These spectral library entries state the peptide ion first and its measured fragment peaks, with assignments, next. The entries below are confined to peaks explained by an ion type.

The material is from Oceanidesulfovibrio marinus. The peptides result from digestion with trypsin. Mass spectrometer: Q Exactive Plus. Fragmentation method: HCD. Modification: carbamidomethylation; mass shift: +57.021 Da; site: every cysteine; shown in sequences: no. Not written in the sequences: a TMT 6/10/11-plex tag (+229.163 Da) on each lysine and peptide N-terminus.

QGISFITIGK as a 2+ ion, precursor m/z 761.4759
120.0807 <177> "imm(F)"
230.1699 <999> "whole tag"
330.2329 <170> "a1"
358.2279 <592> "b1"
376.2747 <711> "y1"
415.2490 <186> "b2"
433.2962 <543> "y2"
500.3378 <147> "a3"
528.3338 <319> "b3"
546.3810 <148> "y3"
615.3641 <133> "b4"
647.4280 <282> "y4"
752.4721 <146> "precursor-H2O++"
752.9584 <214> "precursor-NH3++"
875.5173 <185> "b6"
976.5609 <122> "b7"
994.6133 <231> "y7"
1164.7175 <156> "y9"
Certainty: 99%

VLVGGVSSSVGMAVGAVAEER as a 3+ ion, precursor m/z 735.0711
104.0530 <163> "imm(M)"
175.1187 <216> "y1"
230.1697 <334> "whole tag"
304.1604 <252> "y2"
433.2025 <113> "y3"
504.2399 <213> "y4"
541.3903 <200> "b3"
603.3090 <125> "y5"
655.4324 <417> "b5"
674.3452 <224> "y6"
731.3669 <999> "y7"
754.5007 <495> "b6"
830.4352 <482> "y8"
841.5319 <157> "b7"
901.4727 <294> "y9"
997.5886 <236> "b9-H2O"
1015.6007 <124> "b9"
1032.5100 <114> "y10"
1089.5347 <514> "y11"
1171.6879 <157> "b11"
Certainty: 99%

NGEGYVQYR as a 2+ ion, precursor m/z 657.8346
101.0713 <69> "imm(Q)"
112.0872 <91> "imm(R-NH3)"
136.0754 <266> "imm(Y)"
158.0921 <174> "y1-NH3"
175.1186 <536> "y1"
230.1699 <999> "whole tag"
316.2169 <44> "a1"
321.1552 <188> "y2-NH3"
338.1803 <41> "y2"
344.2116 <106> "b1"
401.2357 <55> "b2"
466.2408 <58> "y3"
502.2767 <43> "a3"
530.2759 <121> "b3"
587.2934 <61> "b4"
648.8310 <123> "precursor-H2O++"
649.3238 <230> "precursor-NH3++"
750.3580 <265> "b5"
785.3939 <97> "y6"
849.4298 <145> "b6"
977.4845 <114> "b7"
Certainty: 99%

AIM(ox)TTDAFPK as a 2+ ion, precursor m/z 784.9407
120.0808 <26> "imm(F)"
230.1698 <173> "whole tag"
273.2117 <38> "a1"
301.2065 <119> "b1"
376.2748 <51> "y1"
386.2957 <108> "a2"
414.2904 <101> "b2"
473.3276 <322> "y2"
497.3274 <31> "b3-CH4SO"
561.3261 <25> "b3"
598.3760 <11> "b4-CH4SO"
620.3986 <49> "y3"
691.4334 <127> "y4"
699.4225 <11> "b5-CH4SO"
752.9429 <999> "precursor-CH4SO++"
763.4175 <27> "b5"
775.9372 <41> "precursor-H2O++"
776.4312 <56> "precursor-NH3++"
806.4587 <22> "y5"
814.4495 <80> "b6-CH4SO"
878.4484 <50> "b6"
885.4879 <30> "b7-CH4SO"
907.5073 <31> "y6"
949.4860 <25> "b7"
1008.5546 <25> "y7"
1032.5575 <54> "b8-CH4SO"
1091.5922 <32> "y8-CH4SO"
1096.5551 <39> "b8"
1204.6710 <16> "y9-CH4SO"
Certainty: 99%